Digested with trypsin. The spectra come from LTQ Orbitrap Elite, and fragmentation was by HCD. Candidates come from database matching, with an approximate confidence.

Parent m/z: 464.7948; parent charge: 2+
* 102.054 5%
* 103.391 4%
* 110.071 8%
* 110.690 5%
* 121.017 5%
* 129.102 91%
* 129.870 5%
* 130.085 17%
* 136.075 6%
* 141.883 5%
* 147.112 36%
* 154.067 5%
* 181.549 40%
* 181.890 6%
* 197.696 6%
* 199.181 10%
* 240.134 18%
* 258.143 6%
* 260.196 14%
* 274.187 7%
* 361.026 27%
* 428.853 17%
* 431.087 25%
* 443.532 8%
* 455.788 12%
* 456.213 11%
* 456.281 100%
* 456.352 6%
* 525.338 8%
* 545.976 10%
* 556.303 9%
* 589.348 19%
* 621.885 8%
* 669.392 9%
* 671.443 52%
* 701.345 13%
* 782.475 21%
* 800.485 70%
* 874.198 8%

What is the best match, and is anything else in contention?
- KEAVQLLK	high, 98%

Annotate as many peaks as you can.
{"imm(E)": 102.054, "y1-H2O": 129.102, "y1-NH3": 130.085, "y1": 147.112, "b2-H2O": 240.134, "b2": 258.143, "y2": 260.196, "precursor-H2O^2": 455.788, "precursor-NH3^2": 456.281, "b5": 556.303, "b6": 669.392, "y6": 671.443, "b7": 782.475, "y7": 800.485}

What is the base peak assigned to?
The peak at m/z 456.281 is the ion precursor-NH3^2, which here means the whole peptide after loss of ammonia.

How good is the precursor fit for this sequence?
Compared with the calculated m/z (464.7949), the error amounts to -0.3 ppm.

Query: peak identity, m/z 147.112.
The peak at m/z 147.112 is y1: the last residue (K), charge 1+.